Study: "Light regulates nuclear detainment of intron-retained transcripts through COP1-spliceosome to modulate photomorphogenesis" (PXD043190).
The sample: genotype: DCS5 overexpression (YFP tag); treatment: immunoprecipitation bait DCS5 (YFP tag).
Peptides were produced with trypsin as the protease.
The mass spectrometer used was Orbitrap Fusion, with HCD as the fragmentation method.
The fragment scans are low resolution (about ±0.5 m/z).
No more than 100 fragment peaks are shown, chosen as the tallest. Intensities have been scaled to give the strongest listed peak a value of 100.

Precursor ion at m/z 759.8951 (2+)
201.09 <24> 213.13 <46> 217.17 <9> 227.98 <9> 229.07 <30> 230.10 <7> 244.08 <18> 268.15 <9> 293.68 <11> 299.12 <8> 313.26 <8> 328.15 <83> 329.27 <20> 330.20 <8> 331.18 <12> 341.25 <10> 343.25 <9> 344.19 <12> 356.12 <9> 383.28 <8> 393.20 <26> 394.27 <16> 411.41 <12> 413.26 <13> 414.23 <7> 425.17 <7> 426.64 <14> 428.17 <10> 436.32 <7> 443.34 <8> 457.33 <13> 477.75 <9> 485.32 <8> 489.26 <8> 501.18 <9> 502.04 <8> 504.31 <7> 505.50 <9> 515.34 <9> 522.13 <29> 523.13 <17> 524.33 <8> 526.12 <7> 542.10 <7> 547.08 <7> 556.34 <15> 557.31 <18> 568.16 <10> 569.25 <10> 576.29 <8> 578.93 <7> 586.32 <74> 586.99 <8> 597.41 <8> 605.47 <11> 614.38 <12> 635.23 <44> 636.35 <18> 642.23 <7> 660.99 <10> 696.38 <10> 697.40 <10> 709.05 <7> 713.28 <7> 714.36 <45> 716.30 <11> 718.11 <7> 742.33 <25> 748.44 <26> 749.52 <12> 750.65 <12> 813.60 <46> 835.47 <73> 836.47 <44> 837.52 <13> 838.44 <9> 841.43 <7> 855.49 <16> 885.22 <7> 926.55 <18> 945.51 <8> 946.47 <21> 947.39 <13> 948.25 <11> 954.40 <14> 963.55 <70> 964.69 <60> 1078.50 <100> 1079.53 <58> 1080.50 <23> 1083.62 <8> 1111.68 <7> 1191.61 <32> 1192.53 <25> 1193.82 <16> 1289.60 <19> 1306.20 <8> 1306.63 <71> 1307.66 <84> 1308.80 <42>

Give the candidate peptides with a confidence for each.
VLDLDQSLLESMR
Chance of being right: 99%

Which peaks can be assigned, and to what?
213.13 is b2, 328.15 is b3, 393.20 is y3, 413.26 is a4, 504.31 is y4-H2O, 522.13 is y4, 556.34 is b5, 635.23 is y5, 636.35 is y5 M+1, 748.44 is y6, 749.52 is y6 M+1, 835.47 is y7, 836.47 is y7 M+1, 945.51 is y8-H2O, 946.47 is y8-NH3, 947.39 is y8-NH3 M+1, 963.55 is y8, 1078.50 is y9, 1079.53 is y9 M+1, 1191.61 is y10, 1192.53 is y10 M+1, 1289.60 is y11-NH3, 1306.63 is y11

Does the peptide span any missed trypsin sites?
No, none.